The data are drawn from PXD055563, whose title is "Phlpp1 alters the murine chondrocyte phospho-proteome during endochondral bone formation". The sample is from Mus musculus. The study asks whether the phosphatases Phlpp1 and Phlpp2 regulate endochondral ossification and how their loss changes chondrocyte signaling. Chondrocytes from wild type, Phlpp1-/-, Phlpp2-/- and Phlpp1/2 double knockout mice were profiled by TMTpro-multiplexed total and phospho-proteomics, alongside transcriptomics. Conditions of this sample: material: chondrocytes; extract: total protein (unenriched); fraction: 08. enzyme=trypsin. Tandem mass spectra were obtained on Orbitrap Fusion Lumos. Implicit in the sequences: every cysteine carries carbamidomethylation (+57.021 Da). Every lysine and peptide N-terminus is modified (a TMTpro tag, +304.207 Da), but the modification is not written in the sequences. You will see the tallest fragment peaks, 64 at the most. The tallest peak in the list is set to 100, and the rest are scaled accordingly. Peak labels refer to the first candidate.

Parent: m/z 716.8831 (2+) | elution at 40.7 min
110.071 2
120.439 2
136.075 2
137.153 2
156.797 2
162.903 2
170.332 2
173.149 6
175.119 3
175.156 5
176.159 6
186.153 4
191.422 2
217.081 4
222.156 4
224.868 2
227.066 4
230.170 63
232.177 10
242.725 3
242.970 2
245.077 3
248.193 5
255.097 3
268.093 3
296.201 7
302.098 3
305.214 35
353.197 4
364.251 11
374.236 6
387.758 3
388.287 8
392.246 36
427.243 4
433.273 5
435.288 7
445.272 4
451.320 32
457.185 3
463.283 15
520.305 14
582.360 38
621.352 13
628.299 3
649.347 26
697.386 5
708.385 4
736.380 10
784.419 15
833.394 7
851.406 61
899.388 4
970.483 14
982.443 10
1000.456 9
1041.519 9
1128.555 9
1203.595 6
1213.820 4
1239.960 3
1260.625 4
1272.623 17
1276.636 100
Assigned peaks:
int(ES) 217.08
intact tag 305.21
a1 364.25
b1 392.25
a2 435.29
b2-H2O 445.27
y1 451.32
b2 463.28
b3 520.31
y2 582.36
a4 621.35
b4 649.35
y3 697.39
a5 708.39
b5 736.38
y4 784.42
b6-H2O 833.39
b6 851.41
y6 970.48
b7 982.44
y7 1041.52
Assignment: SAGESDMK
ID confidence: 99%
Modified residues: only the fixed ones
Formula: C47[13C]14H103N11[15N]4O21S
Intensity explained: 52%
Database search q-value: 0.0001
Observed mass: 1431.752 Da
Residues the ladder does not order: none